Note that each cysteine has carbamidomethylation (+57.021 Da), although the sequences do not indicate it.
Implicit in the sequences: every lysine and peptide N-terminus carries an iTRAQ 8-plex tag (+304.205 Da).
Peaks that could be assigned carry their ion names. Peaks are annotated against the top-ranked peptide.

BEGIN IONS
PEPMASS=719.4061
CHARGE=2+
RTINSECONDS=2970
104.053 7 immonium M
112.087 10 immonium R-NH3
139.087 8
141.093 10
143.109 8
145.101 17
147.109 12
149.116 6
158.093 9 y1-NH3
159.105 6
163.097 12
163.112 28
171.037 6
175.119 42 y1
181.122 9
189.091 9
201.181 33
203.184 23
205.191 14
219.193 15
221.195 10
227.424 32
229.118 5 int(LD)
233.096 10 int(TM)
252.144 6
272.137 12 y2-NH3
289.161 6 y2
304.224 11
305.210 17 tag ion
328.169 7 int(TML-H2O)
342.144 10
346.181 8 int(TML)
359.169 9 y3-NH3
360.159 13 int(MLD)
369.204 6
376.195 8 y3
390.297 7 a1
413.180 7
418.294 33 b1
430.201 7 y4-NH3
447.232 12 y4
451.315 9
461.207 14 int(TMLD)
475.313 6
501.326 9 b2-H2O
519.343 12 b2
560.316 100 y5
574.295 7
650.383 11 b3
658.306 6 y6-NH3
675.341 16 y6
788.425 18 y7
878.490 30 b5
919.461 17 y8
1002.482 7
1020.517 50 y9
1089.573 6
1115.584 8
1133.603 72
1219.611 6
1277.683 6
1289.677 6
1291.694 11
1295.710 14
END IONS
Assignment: LTMLDIASNR (99%)
PTMs: only the fixed ones
Precursor error: +0.9 ppm
Share of listed intensity explained: 52%
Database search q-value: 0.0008
Organism: Capra hircus
Precursor neutral mass: 1436.798 Da
Order not shown by the fragments: none

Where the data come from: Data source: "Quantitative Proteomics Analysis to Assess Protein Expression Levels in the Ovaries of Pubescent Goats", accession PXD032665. The sample material stems from Capra hircus. Recorded for this sample: strain: Anhui white goat; material: ovary; itraq mix: prepubertal and pubertal ovaries. The proteins were cleaved with trypsin. Run on Q Exactive HF.